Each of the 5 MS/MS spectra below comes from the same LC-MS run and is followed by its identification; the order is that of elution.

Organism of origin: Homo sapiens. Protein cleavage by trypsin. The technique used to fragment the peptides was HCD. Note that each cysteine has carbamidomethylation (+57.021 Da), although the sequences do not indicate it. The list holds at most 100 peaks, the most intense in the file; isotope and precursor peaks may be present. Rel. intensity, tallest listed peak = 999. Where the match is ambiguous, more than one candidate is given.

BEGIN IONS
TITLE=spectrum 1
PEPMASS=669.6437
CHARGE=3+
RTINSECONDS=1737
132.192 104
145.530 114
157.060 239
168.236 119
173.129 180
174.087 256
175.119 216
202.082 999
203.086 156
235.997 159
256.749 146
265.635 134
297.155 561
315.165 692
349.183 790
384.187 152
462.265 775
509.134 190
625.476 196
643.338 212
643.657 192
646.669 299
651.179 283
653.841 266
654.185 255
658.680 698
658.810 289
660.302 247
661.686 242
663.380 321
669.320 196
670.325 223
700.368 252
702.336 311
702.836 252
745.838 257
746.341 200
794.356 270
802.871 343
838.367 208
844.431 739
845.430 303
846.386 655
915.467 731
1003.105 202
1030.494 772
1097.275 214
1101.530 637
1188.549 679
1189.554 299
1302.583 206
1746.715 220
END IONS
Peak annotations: 175.119 y(1) +R; 349.183 y(3) +SS; 462.265 y(4) +I; 700.368 y(6) +TH; 844.431 y(8) +GS; 915.467 y(9) +A; 1030.494 y(10) +D; 1101.530 y(11) +A; 1188.549 y(12) +S; 658.810 y(14)^2+ +GA; 702.336 y(15)^2+ +S; 745.838 y(16)^2+ +S; 802.871 y(17)^2+ +N; 846.386 y(18)^2+ +S; 202.082 b(2) +NS; 315.165 b(3) +L; 794.356 y(17)-17^2+; 297.155 b(3)-18; 384.187 b(4)-18; 174.087 a(2); 203.086 b(2) isotope; 702.836 y(15)^2+ isotope; 746.341 y(16)^2+ isotope; 845.430 y(8) isotope; 1189.554 y(12) isotope
Best match: NSLSNSSGASADAGSTHISSR at M+1 (0.90)
Calculated monoisotopic mass: 2004.9097 Da | Source protein: Homeobox protein Hox-A5 (HOXA5, P20719) | Stretches of unproven order: N1-S2, G8-A9, G14-S15, T16-H17

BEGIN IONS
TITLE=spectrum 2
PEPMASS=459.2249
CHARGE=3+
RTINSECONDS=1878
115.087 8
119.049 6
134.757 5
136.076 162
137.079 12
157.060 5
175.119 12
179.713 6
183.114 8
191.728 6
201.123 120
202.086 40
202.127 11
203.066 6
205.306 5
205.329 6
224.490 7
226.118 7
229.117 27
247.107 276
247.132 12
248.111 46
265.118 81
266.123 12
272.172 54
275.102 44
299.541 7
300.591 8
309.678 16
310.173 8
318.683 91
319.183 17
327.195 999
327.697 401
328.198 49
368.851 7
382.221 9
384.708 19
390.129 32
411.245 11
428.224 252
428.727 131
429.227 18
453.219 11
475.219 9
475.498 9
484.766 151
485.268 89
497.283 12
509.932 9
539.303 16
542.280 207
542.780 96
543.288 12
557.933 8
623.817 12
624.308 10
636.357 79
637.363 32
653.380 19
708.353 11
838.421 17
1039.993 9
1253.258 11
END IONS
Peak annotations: 175.119 y(1) +R; 272.172 y(2) +P; 653.380 y(5) +PQR; 327.195 y(5)^2+; 384.708 y(6)^2+ +D; 428.224 y(7)^2+ +S; 484.766 y(8)^2+ +I; 542.280 y(9)^2+ +D; 623.817 y(10)^2+ +Y; 411.245 y(3)-17; 539.303 y(4)-17; 636.357 y(5)-17; 318.683 y(5)-17^2+; 838.421 y(7)-17; 275.102 b(2)-18; 390.129 b(3)-18; 265.118 a(2); 453.219 prec-18^3+; 183.114 IS-18 internal; 201.123 IS internal; 203.066 SD internal; 226.118 PQ internal; 229.117 DI internal; 382.221 PQR internal; 136.076 imm(Y); 137.079 imm(Y) isotope; 202.127 IS internal isotope; 266.123 a(2) isotope; 319.183 y(5)-17^2+ isotope; 327.697 y(5)^2+ isotope; 328.198 y(5)^2+ 2nd isotope; 428.727 y(7)^2+ isotope; 429.227 y(7)^2+ 2nd isotope; 485.268 y(8)^2+ isotope; 542.780 y(9)^2+ isotope; 637.363 y(5)-17 isotope
Best match: Q[+0.9840]YDISDPQRPR (0.99)
Calculated monoisotopic mass: 1374.6528 Da | Source protein: Methanethiol oxidase (SELENBP1, Q13228) | Stretches of unproven order: P7-R9

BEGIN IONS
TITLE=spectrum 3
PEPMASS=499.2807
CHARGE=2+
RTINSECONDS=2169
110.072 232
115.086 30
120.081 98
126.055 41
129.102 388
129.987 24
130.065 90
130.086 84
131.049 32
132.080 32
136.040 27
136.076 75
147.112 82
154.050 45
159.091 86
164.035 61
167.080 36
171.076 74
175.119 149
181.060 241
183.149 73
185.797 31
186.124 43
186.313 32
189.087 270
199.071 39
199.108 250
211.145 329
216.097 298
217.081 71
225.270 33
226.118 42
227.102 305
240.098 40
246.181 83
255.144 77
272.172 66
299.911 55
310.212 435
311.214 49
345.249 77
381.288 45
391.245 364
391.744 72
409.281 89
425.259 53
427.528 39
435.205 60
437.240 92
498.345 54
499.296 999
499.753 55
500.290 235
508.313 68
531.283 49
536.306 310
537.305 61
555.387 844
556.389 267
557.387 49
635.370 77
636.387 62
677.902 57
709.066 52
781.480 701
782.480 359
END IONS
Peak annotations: 147.112 y(1) +K; 246.181 y(2) +V; 345.249 y(3) +V; 555.387 y(5) +PL; 781.480 y(7) +PE; 391.245 y(7)^2+; 217.081 b(2) +SQ[+0.9840]; 129.102 y(1)-18; 130.086 y(1)-17; 199.071 b(2)-18; 189.087 a(2); 310.212 PLV internal; 409.281 PLVV internal; 437.240 PEPL internal; 536.306 PEPLV internal; 311.214 PLV internal isotope; 391.744 y(7)^2+ isotope; 537.305 PEPLV internal isotope; 556.389 y(5) isotope; 557.387 y(5) 2nd isotope; 782.480 y(7) isotope
Best match: SQ[+0.9840]PEPLVVK (0.98)
Calculated monoisotopic mass: 996.5492 Da | Source protein: Methanethiol oxidase (SELENBP1, Q13228) | Stretches of unproven order: S1-Q2, P3-E4, P5-L6

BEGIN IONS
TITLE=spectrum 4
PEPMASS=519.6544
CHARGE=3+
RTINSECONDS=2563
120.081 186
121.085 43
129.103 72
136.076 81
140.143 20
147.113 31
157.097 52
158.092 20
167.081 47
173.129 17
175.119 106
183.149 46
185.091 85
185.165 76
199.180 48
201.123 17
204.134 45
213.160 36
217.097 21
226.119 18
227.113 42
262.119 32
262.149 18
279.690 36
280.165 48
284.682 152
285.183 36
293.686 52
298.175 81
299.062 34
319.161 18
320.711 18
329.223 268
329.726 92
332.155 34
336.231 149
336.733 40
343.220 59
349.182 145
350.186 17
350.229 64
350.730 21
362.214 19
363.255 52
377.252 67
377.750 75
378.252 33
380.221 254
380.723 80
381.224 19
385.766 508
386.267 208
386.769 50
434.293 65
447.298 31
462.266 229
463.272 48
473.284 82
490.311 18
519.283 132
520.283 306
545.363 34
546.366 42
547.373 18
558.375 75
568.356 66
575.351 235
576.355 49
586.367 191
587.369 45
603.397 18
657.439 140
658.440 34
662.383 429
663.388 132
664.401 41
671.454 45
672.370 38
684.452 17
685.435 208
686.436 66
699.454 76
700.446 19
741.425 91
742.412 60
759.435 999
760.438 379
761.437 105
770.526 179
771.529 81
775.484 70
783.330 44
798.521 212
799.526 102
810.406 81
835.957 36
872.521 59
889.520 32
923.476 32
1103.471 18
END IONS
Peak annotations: 175.119 y(1) +R; 262.149 y(2) +S; 349.182 y(3) +S; 462.266 y(4) +I; 575.351 y(5) +L; 662.383 y(6) +S; 759.435 y(7) +P; 380.221 y(7)^2+; 872.521 y(8) +L; 473.284 b(4); 586.367 b(5) +L; 293.686 b(5)^2+; 685.435 b(6) +V; 343.220 b(6)^2+; 798.521 b(7) +L; 158.092 y(1)-17; 332.155 y(3)-17; 741.425 y(7)-18; 742.412 y(7)-17; 227.113 b(2)-17; 568.356 b(5)-18; 284.682 b(5)-18^2+; 558.375 a(5); 657.439 a(6); 770.526 a(7); 157.097 PS-28 internal; 167.081 PS-18 internal; 173.129 SL-28 internal; 185.091 PS internal; 185.165 LV-28 internal; 201.123 SL internal; 213.160 LV internal; 280.165 LPS-18 internal; 298.175 LPS internal; 285.183 b(5)-18^2+ isotope; 350.186 y(3) isotope; 380.723 y(7)^2+ isotope; 381.224 y(7)^2+ 2nd isotope; 463.272 y(4) isotope; 576.355 y(5) isotope; 587.369 b(5) isotope; 658.440 a(6) isotope; 663.388 y(6) isotope; 686.436 b(6) isotope; 760.438 y(7) isotope; 761.437 y(7) 2nd isotope; 771.529 a(7) isotope; 799.526 b(7) isotope
Best match: SRTKLVLPSLISSR (0.99)
Calculated monoisotopic mass: 1555.9410 Da | Source protein: Methanethiol oxidase (SELENBP1, Q13228) | Stretches of unproven order: S1-K4

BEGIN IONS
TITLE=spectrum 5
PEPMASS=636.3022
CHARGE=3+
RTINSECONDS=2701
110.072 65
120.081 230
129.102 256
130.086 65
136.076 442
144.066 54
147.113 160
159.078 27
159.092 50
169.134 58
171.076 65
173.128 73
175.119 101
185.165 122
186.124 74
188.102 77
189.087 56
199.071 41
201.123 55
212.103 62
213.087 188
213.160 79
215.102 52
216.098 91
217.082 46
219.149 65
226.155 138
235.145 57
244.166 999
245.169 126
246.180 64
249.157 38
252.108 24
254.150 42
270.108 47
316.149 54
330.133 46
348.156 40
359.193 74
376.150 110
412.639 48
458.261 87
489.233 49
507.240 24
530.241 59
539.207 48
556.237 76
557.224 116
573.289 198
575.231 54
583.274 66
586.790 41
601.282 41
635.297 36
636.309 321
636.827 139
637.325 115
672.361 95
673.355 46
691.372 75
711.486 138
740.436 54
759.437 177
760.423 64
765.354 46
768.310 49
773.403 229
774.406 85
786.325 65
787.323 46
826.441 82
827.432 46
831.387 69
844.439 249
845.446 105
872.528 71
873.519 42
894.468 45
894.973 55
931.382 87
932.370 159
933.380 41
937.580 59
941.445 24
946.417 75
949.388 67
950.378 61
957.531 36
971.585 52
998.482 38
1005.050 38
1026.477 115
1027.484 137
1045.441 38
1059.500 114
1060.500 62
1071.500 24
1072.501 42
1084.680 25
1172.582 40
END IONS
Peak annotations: 147.113 y(1) +K; 244.166 y(2) +P; 359.193 y(3) +D; 458.261 y(4) +V; 573.289 y(5) +D; 672.361 y(6) +V; 773.403 y(7) +T; 844.439 y(8) +A; 957.531 y(9) +L; 217.082 b(2) +N[+0.9840]T; 575.231 b(6); 950.378 b(9) +PDY; 129.102 y(1)-18; 130.086 y(1)-17; 226.155 y(2)-18; 199.071 b(2)-18; 557.224 b(6)-18; 932.370 b(9)-18; 1045.441 b(10)-18; 189.087 a(2); 316.149 TVD internal; 376.150 PDY internal; 489.233 PDYL internal; 136.076 imm(Y); 245.169 y(2) isotope; 774.406 y(7) isotope; 845.446 y(8) isotope; 933.380 b(9)-18 isotope
Best match: N[+0.9840]TGTEAPDYLATVDVDPK (0.95)
Calculated monoisotopic mass: 1905.8844 Da | Source protein: Methanethiol oxidase (SELENBP1, Q13228) | Stretches of unproven order: N1-T2, G3-A6, P7-Y9